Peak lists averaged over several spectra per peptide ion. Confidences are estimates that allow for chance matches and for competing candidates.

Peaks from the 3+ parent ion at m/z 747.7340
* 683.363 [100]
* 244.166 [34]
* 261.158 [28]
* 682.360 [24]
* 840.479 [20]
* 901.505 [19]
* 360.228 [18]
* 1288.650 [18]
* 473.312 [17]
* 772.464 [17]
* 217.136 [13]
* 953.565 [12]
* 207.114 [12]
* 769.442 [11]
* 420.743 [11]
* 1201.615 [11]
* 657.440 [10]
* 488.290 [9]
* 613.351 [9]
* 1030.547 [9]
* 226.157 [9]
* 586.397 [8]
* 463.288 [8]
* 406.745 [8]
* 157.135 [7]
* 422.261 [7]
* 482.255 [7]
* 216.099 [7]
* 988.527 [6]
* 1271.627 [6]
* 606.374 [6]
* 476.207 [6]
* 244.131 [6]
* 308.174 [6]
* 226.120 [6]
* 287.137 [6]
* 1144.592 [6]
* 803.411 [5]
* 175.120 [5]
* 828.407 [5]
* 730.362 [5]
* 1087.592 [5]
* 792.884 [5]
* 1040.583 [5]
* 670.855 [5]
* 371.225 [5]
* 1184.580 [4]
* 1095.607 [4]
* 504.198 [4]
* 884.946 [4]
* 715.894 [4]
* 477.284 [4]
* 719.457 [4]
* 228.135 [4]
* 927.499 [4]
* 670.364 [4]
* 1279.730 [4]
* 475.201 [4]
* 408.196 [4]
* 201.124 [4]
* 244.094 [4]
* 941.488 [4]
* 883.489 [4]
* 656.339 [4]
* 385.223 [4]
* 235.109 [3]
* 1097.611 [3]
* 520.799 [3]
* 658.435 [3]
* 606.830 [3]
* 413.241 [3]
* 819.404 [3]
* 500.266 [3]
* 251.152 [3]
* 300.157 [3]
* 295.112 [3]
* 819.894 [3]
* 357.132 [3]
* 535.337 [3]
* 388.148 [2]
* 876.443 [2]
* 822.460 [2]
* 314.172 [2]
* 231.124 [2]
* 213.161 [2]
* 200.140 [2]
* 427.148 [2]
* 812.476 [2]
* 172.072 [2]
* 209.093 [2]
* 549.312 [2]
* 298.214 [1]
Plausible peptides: {"AYKHIGVAISGNEEDALLVNK": "secure"}
Formula: C99H161N27O32 | Backbone bonds with an ion: 17 of 20 | Protein: Universal stress protein D (uspD, P0AAB8) | Residues: 2-22 | Species: Escherichia coli | Stretches of unproven order: A1-Y2, K3-H4, N20-K21
Peaks accounted for:
172.072,internal GN
201.124,internal IS
207.114,a2
213.161,internal LV
216.099,internal NE-CO
228.135,internal GVA
235.109,b2
244.094,internal NE
244.131,y2-NH3
251.152,internal HI
261.158,y2
298.214,internal ALL
300.157,internal DAL
308.174,internal HIG
360.228,y3
371.225,internal VAIS
385.223,b7++
388.148,internal SGNE
413.241,internal DALL
420.743,b8++
473.312,y4
477.284,b9++
482.255,b4-H2O
500.266,b4
520.799,b10++
549.312,b11++
586.397,y5
613.351,b5
657.440,y6
658.435,y6 M+1
670.364,b6
670.855,b13++
769.442,b7
772.464,y7
792.884,b15++
812.476,a8
819.404,b16-H2O++
819.894,b16-NH3++
822.460,b8-H2O
828.407,b16++
840.479,b8
876.443,b17-NH3++
883.489,y8-H2O
884.946,b17++
901.505,y8
941.488,b18++
953.565,b9
1030.547,y9
1040.583,b10
1097.611,b11
1144.592,y10
1184.580,y11-NH3
1201.615,y11
1271.627,y12-NH3
1288.650,y12

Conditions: Taxonomy: Escherichia coli. MS2 fragmentation method: HCD.